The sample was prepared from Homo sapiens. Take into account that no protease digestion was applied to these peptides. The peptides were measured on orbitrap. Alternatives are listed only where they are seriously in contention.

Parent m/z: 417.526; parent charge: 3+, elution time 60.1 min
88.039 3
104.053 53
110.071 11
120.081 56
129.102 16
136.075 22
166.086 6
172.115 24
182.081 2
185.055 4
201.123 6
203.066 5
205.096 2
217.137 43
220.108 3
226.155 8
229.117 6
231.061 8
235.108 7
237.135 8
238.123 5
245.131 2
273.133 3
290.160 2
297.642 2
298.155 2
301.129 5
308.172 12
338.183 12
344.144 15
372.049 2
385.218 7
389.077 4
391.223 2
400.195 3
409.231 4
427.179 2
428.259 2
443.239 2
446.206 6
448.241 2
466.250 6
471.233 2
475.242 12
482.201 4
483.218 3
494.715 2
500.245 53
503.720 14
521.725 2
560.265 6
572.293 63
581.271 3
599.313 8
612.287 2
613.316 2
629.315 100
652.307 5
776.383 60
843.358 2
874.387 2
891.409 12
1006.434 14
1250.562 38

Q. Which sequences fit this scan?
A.
1. MLDDFGPHRY (secure, 99%)

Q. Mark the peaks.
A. 88.039 is Imm-D | 104.053 is Imm-M | 110.071 is Imm-H | 120.081 is Imm-F | 136.075 is Imm-Y | 182.081 is y1 | 201.123 is int(LD-CO) | 203.066 is int(DD-CO) | 205.096 is int(FG) | 217.137 is a2 | 229.117 is int(LD) | 231.061 is int(DD) | 238.123 is y3^2 | 245.131 is b2 | 338.183 is y2 | 344.144 is int(LDD) | 446.206 is y7^2 | 448.241 is int(GPHR) | 475.242 is y3 | 494.715 is y8-H2O^2 | 503.720 is y8^2 | 560.265 is y9^2 | 572.293 is y4 | 612.287 is y5-NH3 | 629.315 is y5 | 776.383 is y6 | 874.387 is y7-NH3 | 891.409 is y7 | 1006.434 is y8 | 1250.562 is precursor

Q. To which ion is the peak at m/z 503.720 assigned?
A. Peak m/z 503.720 -> y8^2: the last 8 residues (DDFGPHRY), charge 2+.

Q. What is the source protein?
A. Uroporphyrinogen decarboxylase (UROD, P06132), residues 324 to 333.